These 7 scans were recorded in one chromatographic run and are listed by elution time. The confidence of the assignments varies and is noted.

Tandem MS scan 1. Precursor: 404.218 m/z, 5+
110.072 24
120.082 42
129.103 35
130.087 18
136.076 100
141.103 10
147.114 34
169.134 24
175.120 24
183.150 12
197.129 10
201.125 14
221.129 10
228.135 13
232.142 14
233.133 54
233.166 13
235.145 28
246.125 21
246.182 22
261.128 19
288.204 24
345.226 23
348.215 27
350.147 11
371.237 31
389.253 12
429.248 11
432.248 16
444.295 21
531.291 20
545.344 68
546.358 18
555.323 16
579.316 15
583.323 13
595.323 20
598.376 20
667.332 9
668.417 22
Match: YVTDRPIPEITHPHDVK
Assignment confidence: low, 60%
Competing matches: another sequence or form - low, 40%
Assignments: H immonium at 110.07, y1-H2O+ at 129.10, y1-NH3+ at 130.09, Y immonium at 136.08, y1+ at 147.11, a2+ at 235.15, y2+ at 246.18, int. PHD at 350.15, y5+ at 595.32

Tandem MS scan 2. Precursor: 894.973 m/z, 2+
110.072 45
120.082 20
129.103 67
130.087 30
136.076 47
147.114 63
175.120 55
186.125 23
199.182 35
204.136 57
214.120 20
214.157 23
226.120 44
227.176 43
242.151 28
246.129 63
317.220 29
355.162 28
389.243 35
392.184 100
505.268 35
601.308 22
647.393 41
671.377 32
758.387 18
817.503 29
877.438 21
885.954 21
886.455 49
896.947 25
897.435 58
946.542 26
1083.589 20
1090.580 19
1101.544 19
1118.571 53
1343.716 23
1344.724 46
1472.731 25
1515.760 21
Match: QIMIRPESYPQELGK
Assignment confidence: fairly high, 90%
Assignments: y1-H2O+ at 129.10, y1-NH3+ at 130.09, Y immonium at 136.08, y1+ at 147.11, y2-H2O+ at 186.13, y2+ at 204.14, a2+ at 214.16, b2+ at 242.15, y3+ at 317.22, int. PQE at 355.16, y6+ at 671.38, parent-NH3++ at 886.46, a9+ at 1090.58, b9-NH3+ at 1101.54, b9+ at 1118.57, b12+ at 1472.73

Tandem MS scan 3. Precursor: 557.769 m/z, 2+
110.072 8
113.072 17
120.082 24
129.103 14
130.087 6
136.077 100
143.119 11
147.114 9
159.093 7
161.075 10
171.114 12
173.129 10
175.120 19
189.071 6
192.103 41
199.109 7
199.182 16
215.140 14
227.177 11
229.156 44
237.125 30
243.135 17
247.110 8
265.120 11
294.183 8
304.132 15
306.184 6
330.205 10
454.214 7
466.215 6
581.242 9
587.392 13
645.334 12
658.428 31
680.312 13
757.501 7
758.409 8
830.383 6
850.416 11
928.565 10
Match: TYGLNDFER
Assignment confidence: fairly high, 85%
Competing matches: another sequence or form - very low, 15%
Assignments: F immonium at 120.08, Y immonium at 136.08, y1+ at 175.12, a2+ at 237.13, b2-H2O+ at 247.11, b2+ at 265.12, b3-H2O+ at 304.13, y5+ at 680.31, y7+ at 850.42

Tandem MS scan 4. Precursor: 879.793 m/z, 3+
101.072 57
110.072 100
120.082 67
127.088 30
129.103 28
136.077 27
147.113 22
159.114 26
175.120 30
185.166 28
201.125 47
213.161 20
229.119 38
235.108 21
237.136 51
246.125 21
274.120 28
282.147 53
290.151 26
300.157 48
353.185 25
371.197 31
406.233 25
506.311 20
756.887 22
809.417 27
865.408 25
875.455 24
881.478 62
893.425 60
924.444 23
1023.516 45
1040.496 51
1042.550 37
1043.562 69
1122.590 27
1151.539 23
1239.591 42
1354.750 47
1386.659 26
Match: VLGVHMLINDGQTHVVDSSELAFR
Assignment confidence: fairly high, 90%
Assignments: Q immonium at 101.07, H immonium at 110.07, F immonium at 120.08, y1+ at 175.12, a2+ at 185.17, b2+ at 213.16, y6-NH3++ at 353.19, b5+ at 506.31, y7+ at 809.42, y8+ at 924.44, y9+ at 1023.52, y10+ at 1122.59

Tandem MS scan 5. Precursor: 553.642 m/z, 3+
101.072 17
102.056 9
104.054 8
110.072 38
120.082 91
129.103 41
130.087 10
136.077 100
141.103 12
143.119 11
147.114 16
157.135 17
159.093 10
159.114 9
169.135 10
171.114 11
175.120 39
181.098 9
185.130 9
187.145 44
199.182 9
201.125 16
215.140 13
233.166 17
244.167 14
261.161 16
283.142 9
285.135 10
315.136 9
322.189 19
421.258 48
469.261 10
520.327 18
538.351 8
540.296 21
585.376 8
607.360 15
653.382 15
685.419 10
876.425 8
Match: AIFHALLGDNSVVFR
Assignment confidence: high, 99%
Assignments: H immonium at 110.07, F immonium at 120.08, int. LG-CO at 143.12, a2+ at 157.14, int. LG at 171.11, y1+ at 175.12, b2+ at 185.13, int. IF-CO at 233.17, int. IF at 261.16, int. FH at 285.14, y2+ at 322.19, y3+ at 421.26, b4+ at 469.26, y4+ at 520.33, b5+ at 540.30, y5+ at 607.36, b6+ at 653.38, y8-NH3+ at 876.43

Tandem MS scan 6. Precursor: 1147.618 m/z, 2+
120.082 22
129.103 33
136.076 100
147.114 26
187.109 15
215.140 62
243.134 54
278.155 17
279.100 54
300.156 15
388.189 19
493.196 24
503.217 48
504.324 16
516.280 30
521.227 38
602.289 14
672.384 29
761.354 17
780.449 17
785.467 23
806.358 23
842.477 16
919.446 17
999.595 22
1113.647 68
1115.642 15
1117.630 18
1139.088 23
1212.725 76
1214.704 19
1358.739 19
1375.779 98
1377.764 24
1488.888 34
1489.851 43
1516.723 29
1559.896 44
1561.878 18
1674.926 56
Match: ELYDVDALYVNTLIRPNGTK
Assignment confidence: fairly high, 90%
Assignments: y1-H2O+ at 129.10, Y immonium at 136.08, y1+ at 147.11, a2+ at 215.14, b2+ at 243.13, int. YD at 279.10, int. DAL at 300.16, b3-H2O+ at 388.19, int. YDVD at 493.20, b4-H2O+ at 503.22, y5+ at 516.28, b4+ at 521.23, b5-H2O+ at 602.29, y6+ at 672.38, y14++ at 780.45, y7+ at 785.47, b7+ at 806.36, b8+ at 919.45, y9+ at 999.60, y10+ at 1113.65, parent-NH3++ at 1139.09, y11+ at 1212.73, y12-NH3+ at 1358.74, y12+ at 1375.78, y14+ at 1559.90, y15+ at 1674.93

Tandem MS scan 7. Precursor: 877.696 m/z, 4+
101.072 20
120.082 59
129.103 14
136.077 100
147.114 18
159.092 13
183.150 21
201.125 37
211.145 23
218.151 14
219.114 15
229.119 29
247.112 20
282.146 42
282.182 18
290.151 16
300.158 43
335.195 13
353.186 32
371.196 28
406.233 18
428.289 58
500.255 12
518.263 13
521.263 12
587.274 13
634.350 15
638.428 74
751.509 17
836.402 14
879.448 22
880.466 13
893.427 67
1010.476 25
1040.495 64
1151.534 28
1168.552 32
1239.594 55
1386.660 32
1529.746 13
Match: NMIHGITENYAQVGPWSYQFADYAIPLPLAK
Assignment confidence: low, 60%
Competing matches: another sequence or form - low, 40%
Assignments: Q immonium at 101.07, F immonium at 120.08, y1-H2O+ at 129.10, Y immonium at 136.08, y1+ at 147.11, W immonium at 159.09, y2-NH3+ at 201.13, y2+ at 218.15, int. AIP at 282.18, y4+ at 428.29, b10++ at 587.27, y6+ at 638.43, y7+ at 751.51, b9+ at 1010.48

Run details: Taxonomy: Candida albicans. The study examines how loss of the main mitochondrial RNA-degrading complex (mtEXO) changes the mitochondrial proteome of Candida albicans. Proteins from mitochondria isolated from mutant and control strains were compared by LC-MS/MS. Conditions of this sample: material: isolated mitochondria; extract: FASP trypsin digest. Protein cleavage by trypsin. Run on LTQ Orbitrap Elite, fragmented with HCD.